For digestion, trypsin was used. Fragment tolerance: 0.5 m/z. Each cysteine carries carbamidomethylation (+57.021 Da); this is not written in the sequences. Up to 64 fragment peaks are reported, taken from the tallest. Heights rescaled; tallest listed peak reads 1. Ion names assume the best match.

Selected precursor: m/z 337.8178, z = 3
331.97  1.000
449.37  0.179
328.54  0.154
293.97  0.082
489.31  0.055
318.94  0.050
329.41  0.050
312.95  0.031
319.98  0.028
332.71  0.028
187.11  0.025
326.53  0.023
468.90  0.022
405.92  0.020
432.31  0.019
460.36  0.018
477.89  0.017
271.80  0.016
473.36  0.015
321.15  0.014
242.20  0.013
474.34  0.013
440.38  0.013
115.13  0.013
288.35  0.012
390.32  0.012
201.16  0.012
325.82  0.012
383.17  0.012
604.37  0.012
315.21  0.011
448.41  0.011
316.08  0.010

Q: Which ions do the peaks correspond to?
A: 449.37 is y7(2+), 318.94 is y8(3+) +G, 293.97 is y7-H2O(3+), 468.90 is y8-H2O(2+), 331.97 is parent-H2O(3+)

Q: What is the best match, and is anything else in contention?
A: GGSMHMYTK
Chance of being right: 95%

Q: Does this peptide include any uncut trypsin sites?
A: None were missed.

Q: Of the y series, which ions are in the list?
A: y7 and y8.

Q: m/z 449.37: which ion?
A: Ion: y7(2+). m/z: 449.37. Corresponds to the last 7 residues (SMHMYTK), charge 2+.

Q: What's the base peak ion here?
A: The ion observed at m/z 331.97 is parent-H2O(3+). It represents the whole peptide after loss of water.